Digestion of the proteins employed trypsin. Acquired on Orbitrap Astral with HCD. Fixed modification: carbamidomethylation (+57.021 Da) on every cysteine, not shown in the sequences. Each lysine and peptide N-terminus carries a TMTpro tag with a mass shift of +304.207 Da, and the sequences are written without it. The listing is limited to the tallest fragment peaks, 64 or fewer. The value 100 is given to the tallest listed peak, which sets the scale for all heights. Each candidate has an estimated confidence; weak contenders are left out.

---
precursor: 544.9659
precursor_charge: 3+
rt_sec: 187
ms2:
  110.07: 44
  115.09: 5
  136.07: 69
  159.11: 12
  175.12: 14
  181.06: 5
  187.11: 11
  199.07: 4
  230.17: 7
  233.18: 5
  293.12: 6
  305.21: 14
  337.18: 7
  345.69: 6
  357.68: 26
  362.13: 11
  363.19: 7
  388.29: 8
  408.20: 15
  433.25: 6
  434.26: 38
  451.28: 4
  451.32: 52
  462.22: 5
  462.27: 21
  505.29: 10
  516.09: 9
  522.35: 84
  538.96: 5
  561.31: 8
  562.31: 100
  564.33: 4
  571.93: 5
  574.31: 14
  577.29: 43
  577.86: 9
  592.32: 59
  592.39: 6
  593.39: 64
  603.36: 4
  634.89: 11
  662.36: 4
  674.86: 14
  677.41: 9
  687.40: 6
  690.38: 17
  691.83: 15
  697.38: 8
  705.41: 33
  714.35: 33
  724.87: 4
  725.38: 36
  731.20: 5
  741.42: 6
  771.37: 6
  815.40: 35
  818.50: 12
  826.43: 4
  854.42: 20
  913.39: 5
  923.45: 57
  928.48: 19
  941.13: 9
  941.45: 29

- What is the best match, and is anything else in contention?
  EASILTHDSSIR
Est. probability: 0.99
Runners-up: -

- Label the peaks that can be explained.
  imm H: 110.07
y1: 175.12
cleaved tag: 305.21
y6 2+: 357.68
y7 2+: 408.20
b1: 434.26
y4: 462.27
b2: 505.29
precursor-H2O 3+: 538.96
a3: 564.33
b3-H2O: 574.31
y5: 577.29
b3: 592.32
a4: 677.41
b4-H2O: 687.40
b4: 705.41
y6: 714.35
y7: 815.40
b5: 818.50
y8: 928.48

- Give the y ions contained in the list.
  y1, y4, y5, y6, y7 and y8.

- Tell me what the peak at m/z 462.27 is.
  The annotation at m/z 462.27 is y4, which stands for the last 4 residues (SSIR), charge 1+.

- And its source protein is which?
  Fibrinogen gamma chain (FGG, P02679), residues 123 to 134.